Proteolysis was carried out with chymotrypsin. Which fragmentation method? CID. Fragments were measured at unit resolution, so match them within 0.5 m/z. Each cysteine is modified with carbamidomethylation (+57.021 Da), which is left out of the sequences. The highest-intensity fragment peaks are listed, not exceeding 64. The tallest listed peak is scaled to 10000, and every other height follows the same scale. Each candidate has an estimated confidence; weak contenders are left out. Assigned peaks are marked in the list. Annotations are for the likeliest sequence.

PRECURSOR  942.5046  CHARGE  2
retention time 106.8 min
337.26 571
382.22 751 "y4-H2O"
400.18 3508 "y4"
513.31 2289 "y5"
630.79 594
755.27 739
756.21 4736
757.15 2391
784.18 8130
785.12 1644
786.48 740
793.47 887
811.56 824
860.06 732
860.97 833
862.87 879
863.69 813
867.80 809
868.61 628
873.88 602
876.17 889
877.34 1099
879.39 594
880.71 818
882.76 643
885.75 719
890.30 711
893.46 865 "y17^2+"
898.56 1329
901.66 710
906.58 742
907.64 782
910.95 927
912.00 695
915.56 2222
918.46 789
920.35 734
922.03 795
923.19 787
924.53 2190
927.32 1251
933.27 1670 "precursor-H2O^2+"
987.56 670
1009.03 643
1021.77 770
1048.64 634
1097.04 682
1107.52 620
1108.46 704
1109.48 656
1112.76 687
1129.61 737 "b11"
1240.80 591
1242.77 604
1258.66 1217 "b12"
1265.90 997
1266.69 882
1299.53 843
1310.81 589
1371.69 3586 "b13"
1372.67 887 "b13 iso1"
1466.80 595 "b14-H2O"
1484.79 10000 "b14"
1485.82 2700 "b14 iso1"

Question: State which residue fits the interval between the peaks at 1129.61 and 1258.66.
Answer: For a gap of 129.05, the match is glutamate (E), with residue mass 129.04.

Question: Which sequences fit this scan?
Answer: VKGIETGSEDLEILPNGL
Assignment confidence: very strong
Close rivals: n/a

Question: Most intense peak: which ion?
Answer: The ion b14 gives the peak at m/z 1484.79; it corresponds to the first 14 residues (VKGIETGSEDLEIL), charge 1+.